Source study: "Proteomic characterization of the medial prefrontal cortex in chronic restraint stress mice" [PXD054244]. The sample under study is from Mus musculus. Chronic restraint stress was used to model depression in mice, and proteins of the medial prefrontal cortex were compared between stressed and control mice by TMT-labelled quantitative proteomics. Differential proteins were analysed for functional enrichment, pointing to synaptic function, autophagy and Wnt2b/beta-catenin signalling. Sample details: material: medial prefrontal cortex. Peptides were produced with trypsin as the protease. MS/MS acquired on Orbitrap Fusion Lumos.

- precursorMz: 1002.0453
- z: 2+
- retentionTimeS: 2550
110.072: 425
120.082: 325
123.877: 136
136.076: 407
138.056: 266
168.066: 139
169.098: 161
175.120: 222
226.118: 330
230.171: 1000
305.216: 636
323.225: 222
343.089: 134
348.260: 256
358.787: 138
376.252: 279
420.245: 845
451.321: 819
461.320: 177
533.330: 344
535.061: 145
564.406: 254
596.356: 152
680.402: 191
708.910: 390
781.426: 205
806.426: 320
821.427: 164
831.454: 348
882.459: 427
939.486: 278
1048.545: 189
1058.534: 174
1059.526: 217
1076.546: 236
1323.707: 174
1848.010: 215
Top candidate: (tmtpro)-DLFSDGHSEFLK(tmtpro) 99%
Monoisotopic mass: 2002.0657 Da; Precursor mass error: +5.2 ppm; Share of listed intensity explained: 47%; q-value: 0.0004; Protein's organism: Mus musculus
Peak assignments: 420.245 b1; 451.321 y1; 305.216 whole tag; 882.459 b5; 110.072 immonium H; 533.330 b2; 120.082 immonium F; 939.486 b6; 564.406 y2; 1076.546 b7; 680.402 b3; 1048.545 a7; 1058.534 b7-H2O; 1323.707 y9